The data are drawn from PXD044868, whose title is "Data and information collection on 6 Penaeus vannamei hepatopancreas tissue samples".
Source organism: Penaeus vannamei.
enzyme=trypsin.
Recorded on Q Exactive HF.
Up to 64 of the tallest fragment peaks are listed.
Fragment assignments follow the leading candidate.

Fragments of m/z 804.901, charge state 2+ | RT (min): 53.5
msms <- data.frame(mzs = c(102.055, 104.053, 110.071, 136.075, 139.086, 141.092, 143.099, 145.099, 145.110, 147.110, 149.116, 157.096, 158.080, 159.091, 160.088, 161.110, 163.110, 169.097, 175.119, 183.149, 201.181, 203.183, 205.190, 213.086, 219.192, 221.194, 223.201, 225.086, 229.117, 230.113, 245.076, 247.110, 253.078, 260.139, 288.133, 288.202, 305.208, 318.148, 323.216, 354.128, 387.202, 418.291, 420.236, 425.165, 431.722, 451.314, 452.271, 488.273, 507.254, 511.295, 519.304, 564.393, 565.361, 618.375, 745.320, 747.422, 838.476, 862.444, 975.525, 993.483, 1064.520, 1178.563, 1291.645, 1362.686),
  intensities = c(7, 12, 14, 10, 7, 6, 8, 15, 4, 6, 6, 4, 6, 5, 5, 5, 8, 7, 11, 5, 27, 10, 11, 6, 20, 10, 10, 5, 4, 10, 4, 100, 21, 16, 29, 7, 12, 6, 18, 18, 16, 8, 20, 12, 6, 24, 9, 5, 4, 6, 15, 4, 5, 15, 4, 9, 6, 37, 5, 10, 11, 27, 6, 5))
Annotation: 247.110 y2 | 318.148 y3 | 420.236 b1 | 519.304 b2 | 618.375 b3 | 747.422 b4 | 862.444 b5 | 993.483 b6 | 1064.520 b7 | 1178.563 b8 | 1291.645 b9 | 1362.686 b10 | 102.055 E immonium | 104.053 M immonium
Matches: {"(+304.21)-DVVEDMANIAPM": 0.99}
Modifications: an iTRAQ 8-plex tag on the N-terminus
Molecular formula: C61[13C]7H113N16[15N]O23S2
Source protein: Protein-tyrosine sulfotransferase (C7M84_015967, A0A3R7Q1E4)
Position in protein: 88-99
Protein's organism: Penaeus vannamei
Cleavage: one end was not made by the enzyme